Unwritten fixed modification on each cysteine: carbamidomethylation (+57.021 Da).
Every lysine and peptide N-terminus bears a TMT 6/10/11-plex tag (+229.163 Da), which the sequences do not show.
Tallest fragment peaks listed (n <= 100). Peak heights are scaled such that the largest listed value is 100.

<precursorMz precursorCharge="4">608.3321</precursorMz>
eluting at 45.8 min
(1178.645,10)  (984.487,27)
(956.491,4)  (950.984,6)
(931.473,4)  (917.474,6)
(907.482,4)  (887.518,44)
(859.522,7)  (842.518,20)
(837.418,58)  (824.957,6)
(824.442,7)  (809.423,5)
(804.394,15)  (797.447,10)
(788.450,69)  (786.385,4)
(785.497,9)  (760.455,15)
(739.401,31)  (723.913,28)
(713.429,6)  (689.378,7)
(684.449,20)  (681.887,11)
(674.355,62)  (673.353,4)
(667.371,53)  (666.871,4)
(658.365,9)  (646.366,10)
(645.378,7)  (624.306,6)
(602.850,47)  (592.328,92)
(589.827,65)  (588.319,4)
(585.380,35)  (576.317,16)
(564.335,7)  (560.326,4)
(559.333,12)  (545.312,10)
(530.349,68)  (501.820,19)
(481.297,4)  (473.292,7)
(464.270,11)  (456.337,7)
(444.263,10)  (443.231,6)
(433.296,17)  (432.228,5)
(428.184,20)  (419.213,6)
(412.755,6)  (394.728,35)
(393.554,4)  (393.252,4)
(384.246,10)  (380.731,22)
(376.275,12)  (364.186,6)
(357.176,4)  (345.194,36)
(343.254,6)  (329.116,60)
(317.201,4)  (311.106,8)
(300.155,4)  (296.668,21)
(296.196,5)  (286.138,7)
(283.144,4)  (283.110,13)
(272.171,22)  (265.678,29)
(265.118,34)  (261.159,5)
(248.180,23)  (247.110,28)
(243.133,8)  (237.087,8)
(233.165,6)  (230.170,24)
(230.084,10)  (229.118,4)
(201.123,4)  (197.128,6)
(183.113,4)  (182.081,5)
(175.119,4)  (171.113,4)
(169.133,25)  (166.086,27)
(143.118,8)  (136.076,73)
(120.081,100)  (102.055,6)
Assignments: y(1) (376.275), y(2) (433.296), y(3) (530.349), y(3)(2+) (265.678), y(4) (645.378), y(5)(2+) (501.820), y(6)(2+) (559.333), y(7)(2+) (602.850), y(8)(2+) (667.371), y(9)(2+) (723.913), y(10)(2+) (797.447), b(1) (345.194), b(2) (432.228), b(3) (545.312), b(4) (674.355), b(5) (837.418), b(6) (984.487), b(12)(2+) (950.984), y(8)-H2O(2+) (658.365), a(1) (317.201), a(5) (809.423), a(6) (956.491), internal SL-H2O (183.113), internal SL (201.123), internal FL-CO (233.165), internal LE (243.133), internal FL (261.159), internal DK (473.292), internal SDK (560.326), internal DKD (588.319), immonium E (102.055), immonium F (120.081), immonium Y (136.076), cleaved tag (230.170)
Top candidate: DSLEYFLESDKDPGK
Confidence: secure, 99%
Modified residues: only the fixed ones
Elemental formula: C101[13C]12H175N20[15N]3O35
Intensity explained: 43%
Bond coverage: 14 of 14
Stretches of unproven order: none

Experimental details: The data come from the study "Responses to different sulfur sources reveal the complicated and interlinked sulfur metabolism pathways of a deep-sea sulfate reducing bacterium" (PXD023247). Source organism: Oceanidesulfovibrio marinus. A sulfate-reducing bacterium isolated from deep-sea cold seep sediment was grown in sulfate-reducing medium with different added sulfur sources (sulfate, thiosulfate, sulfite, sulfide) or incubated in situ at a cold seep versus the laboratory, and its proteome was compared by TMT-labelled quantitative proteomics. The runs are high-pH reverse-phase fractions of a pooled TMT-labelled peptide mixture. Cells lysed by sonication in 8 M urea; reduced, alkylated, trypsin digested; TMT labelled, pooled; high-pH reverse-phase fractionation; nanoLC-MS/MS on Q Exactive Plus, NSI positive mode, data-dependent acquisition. enzyme=trypsin. Mass spectrometer Q Exactive Plus, fragmentation HCD.